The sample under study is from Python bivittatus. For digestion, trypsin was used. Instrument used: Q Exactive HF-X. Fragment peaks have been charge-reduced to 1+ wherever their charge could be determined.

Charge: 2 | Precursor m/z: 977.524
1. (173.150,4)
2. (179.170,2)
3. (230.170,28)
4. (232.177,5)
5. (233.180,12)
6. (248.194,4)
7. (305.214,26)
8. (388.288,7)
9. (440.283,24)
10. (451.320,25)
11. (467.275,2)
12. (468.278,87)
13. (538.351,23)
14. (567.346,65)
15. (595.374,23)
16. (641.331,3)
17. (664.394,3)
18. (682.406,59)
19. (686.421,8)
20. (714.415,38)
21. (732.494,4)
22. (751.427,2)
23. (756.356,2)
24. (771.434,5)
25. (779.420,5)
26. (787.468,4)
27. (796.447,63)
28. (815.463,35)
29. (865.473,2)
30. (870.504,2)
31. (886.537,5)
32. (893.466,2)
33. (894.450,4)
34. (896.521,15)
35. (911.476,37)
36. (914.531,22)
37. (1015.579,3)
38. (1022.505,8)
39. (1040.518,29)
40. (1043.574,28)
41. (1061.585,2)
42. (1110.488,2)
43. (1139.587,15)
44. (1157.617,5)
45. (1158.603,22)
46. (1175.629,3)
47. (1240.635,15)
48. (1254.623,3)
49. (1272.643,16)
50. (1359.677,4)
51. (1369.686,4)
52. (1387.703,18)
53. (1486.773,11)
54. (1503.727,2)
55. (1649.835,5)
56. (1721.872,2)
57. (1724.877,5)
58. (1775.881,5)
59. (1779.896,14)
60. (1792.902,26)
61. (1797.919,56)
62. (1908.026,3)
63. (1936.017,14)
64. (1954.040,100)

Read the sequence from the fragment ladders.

The neutral mass is 1953.033 Da for the 2+ precursor at m/z 977.524.

The y series goes from the C-terminus, and its starting value is water plus a proton (19.018):
y1 451.320: +432.302 = K(+304.21)
y2 538.351: +87.031 = S
y3 595.374: +57.023 = G
y4 682.406: +87.032 = S
y5 796.447: +114.041 = N
y6 911.476: +115.029 = a mass that would fit D
y7 1040.518: +129.042 = E
y8 1139.587: +99.069 = V
y9 1240.635: +101.048 = T
y10 1387.703: +147.068 = F
y11 1486.773: +99.070 = V
Taking the last y ion from MH+ leaves 467.27 = Y with the terminal +304.21

b ladder, starting at 1.007 for a proton, read from the N-terminus:
b1 468.278: +467.271 = Y with the terminal +304.21
b2 567.346: +99.068 = V
b3 714.415: +147.069 = F
b4 815.463: +101.048 = T
b5 914.531: +99.068 = V
b6 1043.574: +129.043 = E
b7 1158.603: +115.029 = a mass that would fit D
b8 1272.643: +114.040 = N
b9 1359.677: +87.034 = S
b11 1503.727: +144.050 = tentatively G + S, order unknown
Delta (MH+ - H2O - last b): 432.30 = K(+304.21)

That gives [TMTpro]-YVFTVE{115.029}NSGSK[TMTpro]; these steps do not settle the rest.

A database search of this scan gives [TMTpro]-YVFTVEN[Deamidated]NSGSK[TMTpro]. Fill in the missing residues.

115.029 = N[Deamidated] (calculated 115.027)
Its calculated mass is 1953.034 Da, and the precursor gives 1953.033.

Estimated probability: 90%
Also possible: [TMTpro]-YVFTVENN[Deamidated]SGSK[TMTpro] - 10%
Fragment assignments for the first candidate:
- 305.214: intact tag
- 440.283: a1
- 451.320: y1
- 468.278: b1
- 538.351: y2
- 567.346: b2
- 595.374: y3
- 664.394: y4-18
- 682.406: y4
- 686.421: a3
- 714.415: b3
- 779.420: y5-17
- 787.468: a4
- 796.447: y5
- 815.463: b4
- 886.537: a5
- 893.466: y6-18
- 894.450: y6-17
- 896.521: b5-18
- 911.476: y6
- 914.531: b5
- 1015.579: a6
- 1022.505: y7-18
- 1040.518: y7
- 1043.574: b6
- 1139.587: y8
- 1158.603: b7
- 1240.635: y9
- 1254.623: b8-18
- 1272.643: b8
- 1359.677: b9
- 1369.686: y10-18
- 1387.703: y10
- 1486.773: y11
- 1503.727: b11
- 1954.040: parent